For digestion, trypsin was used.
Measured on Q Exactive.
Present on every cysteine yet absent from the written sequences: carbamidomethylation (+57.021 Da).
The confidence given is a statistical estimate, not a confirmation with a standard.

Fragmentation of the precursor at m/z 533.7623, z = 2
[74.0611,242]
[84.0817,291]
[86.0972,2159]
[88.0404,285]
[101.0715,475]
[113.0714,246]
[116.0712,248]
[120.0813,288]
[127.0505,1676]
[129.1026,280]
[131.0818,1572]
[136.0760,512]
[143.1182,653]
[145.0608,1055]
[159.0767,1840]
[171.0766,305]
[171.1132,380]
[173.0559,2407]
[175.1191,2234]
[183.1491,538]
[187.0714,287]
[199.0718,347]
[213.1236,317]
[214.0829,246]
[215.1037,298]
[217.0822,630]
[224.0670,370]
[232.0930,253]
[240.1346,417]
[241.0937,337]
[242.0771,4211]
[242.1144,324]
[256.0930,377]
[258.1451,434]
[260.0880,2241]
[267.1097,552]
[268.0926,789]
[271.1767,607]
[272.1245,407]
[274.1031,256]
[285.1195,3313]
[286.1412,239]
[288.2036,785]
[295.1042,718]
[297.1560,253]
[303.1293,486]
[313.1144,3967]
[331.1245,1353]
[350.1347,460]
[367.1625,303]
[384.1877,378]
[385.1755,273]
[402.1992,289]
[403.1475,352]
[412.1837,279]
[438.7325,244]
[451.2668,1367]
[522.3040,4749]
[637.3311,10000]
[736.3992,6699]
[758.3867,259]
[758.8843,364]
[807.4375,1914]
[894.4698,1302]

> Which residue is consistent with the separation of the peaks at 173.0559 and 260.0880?
The difference is 87.0321, which corresponds to serine (S), residue mass 87.0320.

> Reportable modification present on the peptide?
No, there is none to report.

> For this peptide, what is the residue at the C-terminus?
The residue is arginine (R).

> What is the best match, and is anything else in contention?
#1 GDSAVDAYLR: 0.99

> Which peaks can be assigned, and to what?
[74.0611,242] [?]
[84.0817,291] [?]
[86.0972,2159] [immonium L/I]
[88.0404,285] [immonium D]
[101.0715,475] [?]
[113.0714,246] [?]
[116.0712,248] [?]
[120.0813,288] [?]
[127.0505,1676] [?]
[129.1026,280] [?]
[131.0818,1572] [int. SA-CO]
[136.0760,512] [immonium Y]
[143.1182,653] [int. AV-CO]
[145.0608,1055] [a2]
[159.0767,1840] [int. SA]
[171.0766,305] [?]
[171.1132,380] [int. AV]
[173.0559,2407] [b2]
[175.1191,2234] [y1]
[183.1491,538] [?]
[187.0714,287] [int. DA]
[199.0718,347] [?]
[213.1236,317] [?]
[214.0829,246] [?]
[215.1037,298] [int. VD]
[217.0822,630] [?]
[224.0670,370] [?]
[232.0930,253] [a3]
[240.1346,417] [int. SAV-H2O]
[241.0937,337] [?]
[242.0771,4211] [b3-H2O]
[242.1144,324] [?]
[256.0930,377] [int. DSA-H2O]
[258.1451,434] [int. SAV]
[260.0880,2241] [b3]
[267.1097,552] [?]
[268.0926,789] [?]
[271.1767,607] [y2-NH3]
[272.1245,407] [?]
[274.1031,256] [int. DSA]
[285.1195,3313] [?]
[286.1412,239] [int. AVD]
[288.2036,785] [y2]
[295.1042,718] [?]
[297.1560,253] [?]
[303.1293,486] [a4]
[313.1144,3967] [b4-H2O]
[331.1245,1353] [b4]
[350.1347,460] [int. DAY]
[367.1625,303] [?]
[384.1877,378] [?]
[385.1755,273] [?]
[402.1992,289] [?]
[403.1475,352] [?]
[412.1837,279] [b5-H2O]
[438.7325,244] [y8-H2O++]
[451.2668,1367] [y3]
[522.3040,4749] [y4]
[637.3311,10000] [y5]
[736.3992,6699] [y6]
[758.3867,259] [?]
[758.8843,364] [?]
[807.4375,1914] [y7]
[894.4698,1302] [y8]